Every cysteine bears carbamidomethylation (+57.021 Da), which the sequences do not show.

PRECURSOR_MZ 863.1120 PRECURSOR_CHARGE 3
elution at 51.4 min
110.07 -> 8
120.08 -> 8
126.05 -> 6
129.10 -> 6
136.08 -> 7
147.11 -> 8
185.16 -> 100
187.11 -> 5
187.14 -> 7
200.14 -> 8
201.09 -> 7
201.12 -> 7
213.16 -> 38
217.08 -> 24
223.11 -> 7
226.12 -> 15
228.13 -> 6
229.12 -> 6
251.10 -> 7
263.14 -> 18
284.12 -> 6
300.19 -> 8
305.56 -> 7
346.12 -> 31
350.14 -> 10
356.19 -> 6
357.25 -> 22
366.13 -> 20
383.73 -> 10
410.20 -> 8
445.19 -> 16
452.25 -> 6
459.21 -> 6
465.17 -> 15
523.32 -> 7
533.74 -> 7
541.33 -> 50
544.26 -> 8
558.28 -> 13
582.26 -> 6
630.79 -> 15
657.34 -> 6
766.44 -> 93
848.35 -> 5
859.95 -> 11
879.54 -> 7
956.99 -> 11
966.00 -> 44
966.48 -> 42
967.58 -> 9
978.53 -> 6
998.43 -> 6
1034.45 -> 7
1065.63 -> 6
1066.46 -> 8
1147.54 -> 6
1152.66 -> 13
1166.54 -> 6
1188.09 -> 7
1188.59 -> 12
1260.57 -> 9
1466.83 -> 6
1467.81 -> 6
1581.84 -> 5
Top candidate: VISEEVPDHDNSLSVSIPQPSPLK (0.99)
Modifications: none
Chemical formula: C113H183N29O40
Monoisotopic mass: 2586.3177 Da
Error: -1.4 ppm
Bonds covered: 14 of 23
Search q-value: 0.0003
Protein: Aggrecan core protein (Acan, Q61282)
Taxon: Mus musculus
Measured neutral mass: 2586.314 Da
Identified fragments: 110.07 -> immonium H | 129.10 -> y1-H2O | 147.11 -> y1 | 185.16 -> a2 | 187.11 -> int SV | 201.12 -> int IS | 213.16 -> b2 | 217.08 -> int SE | 226.12 -> int PQ | 229.12 -> int EV | 300.19 -> b3 | 346.12 -> int SEE | 350.14 -> int PDH | 357.25 -> y3 | 383.73 -> y7^2 | 410.20 -> int PQPS | 445.19 -> int SEEV | 459.21 -> int ISEE | 465.17 -> int PDHD | 523.32 -> y5-H2O | 541.33 -> y5 | 558.28 -> b5 | 657.34 -> b6 | 766.44 -> y7 | 859.95 -> y16^2 | 879.54 -> y8 | 956.99 -> y18-H2O^2 | 966.00 -> y18^2 | 1065.63 -> y10 | 1152.66 -> y11 | 1188.09 -> y22^2 | 1188.59 -> y22^2 13C | 1466.83 -> y14 | 1581.84 -> y15

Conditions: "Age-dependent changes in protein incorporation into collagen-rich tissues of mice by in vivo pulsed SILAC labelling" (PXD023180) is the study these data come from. Material from Mus musculus was analysed. Sample details: treatment: pulsed SILAC heavy lysine diet. Digestion: trypsin. Spectra were acquired by HCD fragmentation.